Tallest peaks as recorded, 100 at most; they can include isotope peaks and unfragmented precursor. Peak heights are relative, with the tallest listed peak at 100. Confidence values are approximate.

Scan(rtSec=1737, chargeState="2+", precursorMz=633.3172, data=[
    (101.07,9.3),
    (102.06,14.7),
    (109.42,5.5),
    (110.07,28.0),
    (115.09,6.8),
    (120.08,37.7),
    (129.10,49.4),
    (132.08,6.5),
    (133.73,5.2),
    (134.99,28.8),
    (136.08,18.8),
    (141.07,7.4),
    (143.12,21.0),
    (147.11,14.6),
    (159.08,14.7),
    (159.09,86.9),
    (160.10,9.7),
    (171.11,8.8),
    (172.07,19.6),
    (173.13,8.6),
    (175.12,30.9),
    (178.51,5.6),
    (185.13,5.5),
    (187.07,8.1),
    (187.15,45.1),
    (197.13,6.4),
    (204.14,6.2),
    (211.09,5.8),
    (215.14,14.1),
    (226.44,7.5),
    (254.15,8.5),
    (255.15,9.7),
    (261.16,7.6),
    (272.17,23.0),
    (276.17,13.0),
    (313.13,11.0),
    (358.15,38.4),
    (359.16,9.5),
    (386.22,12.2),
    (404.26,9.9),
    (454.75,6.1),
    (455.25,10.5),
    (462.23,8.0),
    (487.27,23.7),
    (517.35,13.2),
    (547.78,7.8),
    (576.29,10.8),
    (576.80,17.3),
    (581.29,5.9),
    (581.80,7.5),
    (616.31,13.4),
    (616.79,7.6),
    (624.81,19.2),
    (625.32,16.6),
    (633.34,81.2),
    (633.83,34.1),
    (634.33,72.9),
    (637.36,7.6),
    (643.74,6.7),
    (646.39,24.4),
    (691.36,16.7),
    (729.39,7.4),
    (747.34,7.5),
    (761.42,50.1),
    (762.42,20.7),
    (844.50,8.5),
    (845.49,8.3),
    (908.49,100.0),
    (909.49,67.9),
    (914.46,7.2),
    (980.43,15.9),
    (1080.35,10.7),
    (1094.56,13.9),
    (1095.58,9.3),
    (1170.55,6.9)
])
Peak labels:
175.12	y1 +R
276.17	y2 +T
404.26	y3 +K
517.35	y4 +L
646.39	y5 +E
761.42	y6 +D
908.49	y7 +F
454.75	y7²⁺
1094.56	y8 +W
547.78	y8²⁺
576.29	y9²⁺ +G
172.07	b2 +NG
358.15	b3 +W
624.81	p-NH3²⁺
102.06	E immonium
120.08	F immonium
159.09	W immonium
160.10	W immonium isotope
359.16	b3 isotope
625.32	p-NH3²⁺ isotope
762.42	y6 isotope
909.49	y7 isotope
Candidates, best first:
#1 NGWFDELKTR, probability 99%
Modified residues: none | Calculated mass: 1264.6200 Da | Mass error: -0.1 ppm | Explained intensity: 44% | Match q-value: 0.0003 | Measured neutral mass: 1264.620 Da | Peptide ends: one end was not made by the enzyme

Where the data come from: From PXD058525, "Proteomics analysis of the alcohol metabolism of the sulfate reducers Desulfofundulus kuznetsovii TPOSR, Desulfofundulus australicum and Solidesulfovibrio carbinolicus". Recorded for this sample: material: cells; genotype: wild type; treatment: electron donor: methanol; dose: 20 mM; medium: sulfate basal medium with cobalt and vitamin B12; time: mid-exponential phase. Proteins were subjected to digestion with trypsin. Fragment spectra were generated by HCD and measured on Orbitrap Exploris 480.